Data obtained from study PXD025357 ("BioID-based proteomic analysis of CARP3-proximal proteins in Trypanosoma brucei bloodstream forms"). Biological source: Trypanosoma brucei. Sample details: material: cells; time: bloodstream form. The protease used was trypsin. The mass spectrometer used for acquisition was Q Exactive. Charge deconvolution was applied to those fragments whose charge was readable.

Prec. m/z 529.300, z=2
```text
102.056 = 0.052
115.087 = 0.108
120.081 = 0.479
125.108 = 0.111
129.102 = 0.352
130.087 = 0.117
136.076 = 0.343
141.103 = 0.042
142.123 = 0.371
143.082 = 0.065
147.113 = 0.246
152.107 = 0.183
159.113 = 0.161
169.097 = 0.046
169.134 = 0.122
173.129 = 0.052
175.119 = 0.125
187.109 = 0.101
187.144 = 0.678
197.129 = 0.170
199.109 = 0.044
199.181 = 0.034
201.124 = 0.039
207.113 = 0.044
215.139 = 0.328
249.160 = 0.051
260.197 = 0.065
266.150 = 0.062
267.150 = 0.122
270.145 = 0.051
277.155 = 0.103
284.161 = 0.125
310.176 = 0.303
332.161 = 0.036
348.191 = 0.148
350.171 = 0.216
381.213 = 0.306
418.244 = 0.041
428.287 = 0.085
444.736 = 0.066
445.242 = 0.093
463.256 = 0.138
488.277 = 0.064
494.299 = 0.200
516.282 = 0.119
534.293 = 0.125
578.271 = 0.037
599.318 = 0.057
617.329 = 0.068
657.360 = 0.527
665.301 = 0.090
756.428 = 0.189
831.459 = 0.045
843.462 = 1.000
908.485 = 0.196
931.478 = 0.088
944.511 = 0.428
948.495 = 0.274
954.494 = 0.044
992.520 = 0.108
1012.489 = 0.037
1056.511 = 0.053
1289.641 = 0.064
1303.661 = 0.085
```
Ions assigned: {"129.102": "y1-H2O", "130.087": "y1-NH3", "136.076": "imm(Y)", "147.113": "y1", "159.113": "internal SV-CO", "169.097": "internal SV-H2O", "187.109": "internal SV", "187.144": "a2", "197.129": "b2-H2O", "215.139": "b2", "249.160": "internal YL-CO", "277.155": "internal YL", "284.161": "b3-H2O", "310.176": "y2", "332.161": "internal SVY-H2O", "348.191": "internal YLA", "350.171": "internal SVY", "381.213": "y3", "463.256": "internal SVYL", "494.299": "y4", "657.360": "y5", "756.428": "y6", "843.462": "y7", "944.511": "y8"}
Best hit: LTSVYLAYK (99%)
PTMs: none | Elemental formula: C51H80N10O14 | Theoretical neutral mass: 1056.5855 Da | Matched intensity: 61% | Bonds covered: 8 of 8 | Source protein: Acidic phosphatase, putative (Tb05.30F7.630, Q57VF1) | Protein's organism: Trypanosoma brucei | Order not shown by the fragments: none